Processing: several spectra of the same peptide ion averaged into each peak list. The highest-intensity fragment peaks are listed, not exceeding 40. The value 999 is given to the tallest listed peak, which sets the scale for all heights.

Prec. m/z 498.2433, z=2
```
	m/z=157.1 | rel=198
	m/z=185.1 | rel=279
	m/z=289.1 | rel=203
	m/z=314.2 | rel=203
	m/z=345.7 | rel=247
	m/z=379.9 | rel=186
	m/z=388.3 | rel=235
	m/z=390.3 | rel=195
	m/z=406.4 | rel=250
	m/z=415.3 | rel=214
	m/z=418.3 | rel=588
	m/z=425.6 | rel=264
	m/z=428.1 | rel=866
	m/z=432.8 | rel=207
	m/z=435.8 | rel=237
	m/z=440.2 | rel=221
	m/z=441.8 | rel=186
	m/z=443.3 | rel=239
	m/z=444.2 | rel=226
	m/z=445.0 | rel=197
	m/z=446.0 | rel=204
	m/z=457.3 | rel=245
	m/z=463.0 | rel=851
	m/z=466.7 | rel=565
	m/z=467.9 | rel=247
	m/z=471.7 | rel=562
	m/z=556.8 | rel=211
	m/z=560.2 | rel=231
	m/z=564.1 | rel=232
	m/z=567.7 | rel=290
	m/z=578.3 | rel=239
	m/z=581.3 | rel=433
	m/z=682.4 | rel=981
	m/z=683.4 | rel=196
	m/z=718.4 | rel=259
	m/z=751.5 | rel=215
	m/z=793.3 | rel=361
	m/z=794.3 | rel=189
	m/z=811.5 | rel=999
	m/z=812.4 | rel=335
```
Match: AIETYENR
Certainty: 99%
Chemical formula: C42H66N12O16; Calculated mass: 994.4720 Da; Bond coverage: 6 of 7; Organism: Schizosaccharomyces pombe
Assignments: [(811.5, "y(6)"), (682.4, "y(5)"), (463.0, "y(7)²⁺"), (418.3, "y(3)"), (581.3, "y(4)"), (812.4, "y(6) isotope"), (185.1, "b(2)"), (406.4, "y(6)²⁺"), (578.3, "b(5)"), (415.3, "b(4)"), (289.1, "y(2)"), (314.2, "b(3)"), (157.1, "a(2) or y(1)-H2O"), (683.4, "y(5) isotope")]

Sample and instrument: Sample from Schizosaccharomyces pombe. Fragmentation mode: CID. Fragment masses are of low resolution, good to about 0.5 m/z.